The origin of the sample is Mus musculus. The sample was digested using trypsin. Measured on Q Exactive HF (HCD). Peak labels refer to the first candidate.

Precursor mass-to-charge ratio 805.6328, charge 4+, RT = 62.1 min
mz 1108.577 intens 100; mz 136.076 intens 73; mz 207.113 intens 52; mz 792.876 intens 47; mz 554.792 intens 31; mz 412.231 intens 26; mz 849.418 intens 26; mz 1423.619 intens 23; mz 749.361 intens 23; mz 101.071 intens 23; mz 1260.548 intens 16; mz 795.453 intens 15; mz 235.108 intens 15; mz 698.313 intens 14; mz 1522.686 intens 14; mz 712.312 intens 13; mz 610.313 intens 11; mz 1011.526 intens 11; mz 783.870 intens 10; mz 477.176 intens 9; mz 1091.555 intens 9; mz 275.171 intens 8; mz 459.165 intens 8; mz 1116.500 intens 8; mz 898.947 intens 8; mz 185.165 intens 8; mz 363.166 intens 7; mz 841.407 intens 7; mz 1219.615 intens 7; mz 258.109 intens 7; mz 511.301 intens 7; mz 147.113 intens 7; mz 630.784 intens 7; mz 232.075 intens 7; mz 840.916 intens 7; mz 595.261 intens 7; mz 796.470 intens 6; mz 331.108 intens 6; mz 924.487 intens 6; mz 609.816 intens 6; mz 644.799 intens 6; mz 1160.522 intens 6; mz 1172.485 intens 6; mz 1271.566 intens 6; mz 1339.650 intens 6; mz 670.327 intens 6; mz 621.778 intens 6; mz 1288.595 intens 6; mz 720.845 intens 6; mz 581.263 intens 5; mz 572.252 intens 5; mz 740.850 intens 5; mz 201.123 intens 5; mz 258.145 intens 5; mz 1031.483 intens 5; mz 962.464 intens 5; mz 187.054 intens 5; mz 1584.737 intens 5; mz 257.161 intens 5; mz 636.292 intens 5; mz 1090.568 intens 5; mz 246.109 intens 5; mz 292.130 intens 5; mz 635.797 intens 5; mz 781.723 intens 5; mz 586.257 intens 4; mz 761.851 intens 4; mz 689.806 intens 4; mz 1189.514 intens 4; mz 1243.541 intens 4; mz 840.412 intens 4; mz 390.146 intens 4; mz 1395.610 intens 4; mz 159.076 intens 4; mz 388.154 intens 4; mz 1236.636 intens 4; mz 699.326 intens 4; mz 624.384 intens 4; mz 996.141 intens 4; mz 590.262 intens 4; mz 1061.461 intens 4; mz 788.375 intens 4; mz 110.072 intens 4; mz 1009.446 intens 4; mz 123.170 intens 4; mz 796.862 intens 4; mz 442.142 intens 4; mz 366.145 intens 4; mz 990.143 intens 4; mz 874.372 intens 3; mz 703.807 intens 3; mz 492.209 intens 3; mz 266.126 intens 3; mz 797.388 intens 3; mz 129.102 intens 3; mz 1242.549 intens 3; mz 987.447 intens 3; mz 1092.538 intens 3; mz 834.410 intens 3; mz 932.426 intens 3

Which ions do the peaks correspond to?
ion	m/z
Q immonium	101.071
H immonium	110.072
y1-H2O	129.102
Y immonium	136.076
y1	147.113
internal-GT	159.076
internal-IS	201.123
a2	207.113
internal-CQ	232.075
b2	235.108
internal-TSG	246.109
y2-H2O	257.161
internal-QE	258.109
y2-NH3	258.145
internal-HQ	266.126
y2	275.171
internal-YQ	292.130
b3	363.166
internal-GTCQ	390.146
y3	412.231
b4	492.209
y4	511.301
y10^2+	554.792
y11-H2O^2+	609.816
y11-NH3^2+	610.313
b12-H2O^2+	621.778
y5	624.384
b12^2+	630.784
y12^2+	670.327
b13-NH3^2+	703.807
b13^2+	712.312
y13^2+	720.845
y14-NH3^2+	740.850
y14^2+	749.361
b14^2+	761.851
y15-H2O^2+	783.870
y15^2+	792.876
y7	795.453
y16-H2O^2+	840.412
y16-NH3^2+	840.916
y16^2+	849.418
b8	874.372
y17^2+	898.947
y8	924.487
b18-NH3^2+	932.426
b9	987.447
y9	1011.526
y10-H2O	1090.568
y10-NH3	1091.555
y10	1108.577
b10	1116.500
y11-NH3	1219.615
y11	1236.636
b12-H2O	1242.549
b12-NH3	1243.541
b12	1260.548
y12	1339.650
b13	1423.619
b14	1522.686
y15	1584.737

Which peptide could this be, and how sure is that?
AYQETSGHLESGYVISGTCQPSEGNLVHQK
Assignment confidence: confident
Other possibilities: -

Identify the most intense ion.
The identity of the m/z 1108.577 peak is y10: the last 10 residues (PSEGNLVHQK), charge 1+.

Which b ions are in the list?
b2, b3, b4, b8, b9, b10, b12, b13 and b14.

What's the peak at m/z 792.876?
m/z 792.876 is labelled y15^2+, which refers to the last 15 residues (SGTCQPSEGNLVHQK), charge 2+.

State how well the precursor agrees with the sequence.
Calculated m/z: 805.6307; error: +2.6 ppm.